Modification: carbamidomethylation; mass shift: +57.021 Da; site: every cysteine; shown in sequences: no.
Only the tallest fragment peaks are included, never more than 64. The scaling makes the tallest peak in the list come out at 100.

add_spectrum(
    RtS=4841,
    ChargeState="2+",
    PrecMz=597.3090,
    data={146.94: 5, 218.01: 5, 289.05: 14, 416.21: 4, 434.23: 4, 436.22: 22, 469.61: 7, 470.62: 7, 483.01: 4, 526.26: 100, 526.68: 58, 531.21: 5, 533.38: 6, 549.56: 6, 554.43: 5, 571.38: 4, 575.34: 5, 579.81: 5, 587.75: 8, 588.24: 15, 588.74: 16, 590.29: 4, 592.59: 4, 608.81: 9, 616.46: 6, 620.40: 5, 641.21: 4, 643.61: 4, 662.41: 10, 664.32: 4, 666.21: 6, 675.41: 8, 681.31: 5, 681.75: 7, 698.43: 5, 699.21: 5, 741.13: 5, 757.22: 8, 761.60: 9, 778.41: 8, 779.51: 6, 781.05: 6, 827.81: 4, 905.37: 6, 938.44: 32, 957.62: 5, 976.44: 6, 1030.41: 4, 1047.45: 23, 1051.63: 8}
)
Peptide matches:
1) AALCNDIFAAK (0.99)
Mods: only the fixed ones | Elemental formula: C52H84N14O16S | Error: +10.4 ppm | Explained intensity: 49% | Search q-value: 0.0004 | Precursor neutral mass: 1192.603 Da | Order not fixed by the main ion series: D6-I7
Interpreted peaks:
  146.94 y1
  218.01 y2
  289.05 y3
  436.22 y4
  664.32 y6
  778.41 y7
  938.44 y8
  1051.63 y9
  526.26 y9^2
  416.21 b4
  905.37 b8
  976.44 b9
  1047.45 b10
  1030.41 b10-NH3
  588.24 prec-H2O^2

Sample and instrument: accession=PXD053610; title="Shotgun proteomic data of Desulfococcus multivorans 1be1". This sample is of Desulfococcus multivorans DSM 2059 origin. Sample details: strain: 1be1 (DSM 2059); material: cells; extract: whole-cell lysate, tryptic digest (soluble proteins, shotgun). Digestion of the proteins employed trypsin. Tandem mass spectra were obtained on Bruker Daltonics amaZon series. Fragment m/z values are accurate only to about 0.5.